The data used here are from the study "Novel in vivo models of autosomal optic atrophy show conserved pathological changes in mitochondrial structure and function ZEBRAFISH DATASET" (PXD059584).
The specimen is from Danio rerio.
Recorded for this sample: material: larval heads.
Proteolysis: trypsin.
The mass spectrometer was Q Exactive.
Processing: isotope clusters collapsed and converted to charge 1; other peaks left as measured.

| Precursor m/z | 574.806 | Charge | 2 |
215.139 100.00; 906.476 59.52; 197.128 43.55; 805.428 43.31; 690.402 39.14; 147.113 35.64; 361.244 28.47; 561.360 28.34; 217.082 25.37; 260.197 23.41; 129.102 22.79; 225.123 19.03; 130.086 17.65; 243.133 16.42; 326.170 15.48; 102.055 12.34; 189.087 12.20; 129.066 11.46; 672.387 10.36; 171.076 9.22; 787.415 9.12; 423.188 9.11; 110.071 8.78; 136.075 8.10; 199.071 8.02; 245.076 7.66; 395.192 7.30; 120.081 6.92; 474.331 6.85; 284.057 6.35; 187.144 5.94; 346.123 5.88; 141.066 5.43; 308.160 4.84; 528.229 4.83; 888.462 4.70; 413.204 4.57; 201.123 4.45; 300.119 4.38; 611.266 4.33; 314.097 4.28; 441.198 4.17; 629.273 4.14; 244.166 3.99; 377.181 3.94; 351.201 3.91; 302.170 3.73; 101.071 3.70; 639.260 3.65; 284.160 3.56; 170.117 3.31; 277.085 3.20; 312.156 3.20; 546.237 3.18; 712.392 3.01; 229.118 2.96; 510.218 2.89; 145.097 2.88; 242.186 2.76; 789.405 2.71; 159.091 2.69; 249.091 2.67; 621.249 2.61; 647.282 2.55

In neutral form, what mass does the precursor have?
1147.597 Da, which is the difference m/z − 1.00728 multiplied by 2.

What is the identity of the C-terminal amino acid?
Lysine [K].

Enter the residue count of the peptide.
The peptide is 10 residues long.

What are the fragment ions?
y1 +K at 147.113 | y2 +L at 260.197 | y3 +T at 361.244 | y4 +L at 474.331 | y5 +S at 561.360 | y6 +E at 690.402 | y7 +D at 805.428 | y8 +T at 906.476 | b2 +EL at 243.133 | y1-H2O at 129.102 | y1-NH3 at 130.086 | y2-H2O at 242.186 | y6-H2O at 672.387 | y7-H2O at 787.415 | y8-H2O at 888.462 | b2-H2O at 225.123 | b3-H2O at 326.170 | b4-H2O at 441.198 | a1 at 102.055 | a2 at 215.139 | int TD-CO at 189.087 | int TD-H2O at 199.071 | int SL at 201.123 | int TD at 217.082 | int DE at 245.076 | int SLT-H2O at 284.160 | int SLT at 302.170 | int TDE at 346.123

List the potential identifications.
ELTDESLTLK, 99%

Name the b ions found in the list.
b2.

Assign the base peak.
m/z 215.139 is due to a2, that is, the first 2 residues (EL), charge 1+, minus CO.